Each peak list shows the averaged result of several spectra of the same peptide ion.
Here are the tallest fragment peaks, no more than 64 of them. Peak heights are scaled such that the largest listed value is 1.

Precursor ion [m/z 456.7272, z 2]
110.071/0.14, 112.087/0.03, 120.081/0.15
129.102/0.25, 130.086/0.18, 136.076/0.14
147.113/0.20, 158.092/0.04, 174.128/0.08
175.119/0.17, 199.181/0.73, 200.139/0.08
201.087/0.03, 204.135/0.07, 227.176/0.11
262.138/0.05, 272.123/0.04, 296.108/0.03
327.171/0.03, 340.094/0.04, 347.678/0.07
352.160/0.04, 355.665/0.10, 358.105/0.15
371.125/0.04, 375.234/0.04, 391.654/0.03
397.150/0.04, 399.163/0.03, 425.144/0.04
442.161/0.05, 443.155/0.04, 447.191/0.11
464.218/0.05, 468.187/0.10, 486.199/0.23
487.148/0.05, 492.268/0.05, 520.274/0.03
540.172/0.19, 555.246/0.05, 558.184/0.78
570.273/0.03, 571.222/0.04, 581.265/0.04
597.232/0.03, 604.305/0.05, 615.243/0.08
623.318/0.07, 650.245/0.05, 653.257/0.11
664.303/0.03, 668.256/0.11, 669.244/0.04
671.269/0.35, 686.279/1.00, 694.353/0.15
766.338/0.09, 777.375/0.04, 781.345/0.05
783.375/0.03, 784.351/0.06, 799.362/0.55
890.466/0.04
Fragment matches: 129.102 -> y1-H2O | 130.086 -> y1-NH3 | 147.113 -> y1 | 199.181 -> a2 | 227.176 -> b2 | 262.138 -> y2 | 425.144 -> internal-AE[+21.9819]AM | 447.191 -> y4-NH3 | 464.218 -> y4 | 520.274 -> b5 | 597.232 -> y5-H2O | 615.243 -> y5 | 686.279 -> y6 | 766.338 -> b7 | 781.345 -> y7-H2O | 799.362 -> y7
Call: LIAEAMDK with a sodium ion in place of a proton (+21.982 Da) (unlocalised)
Confidence: high
Protein: Chaperonin GroEL (groEL, P0A6F5)
Position in protein: 161-168
Species: Escherichia coli

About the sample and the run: Origin (species): Escherichia coli. Dissociation method: HCD.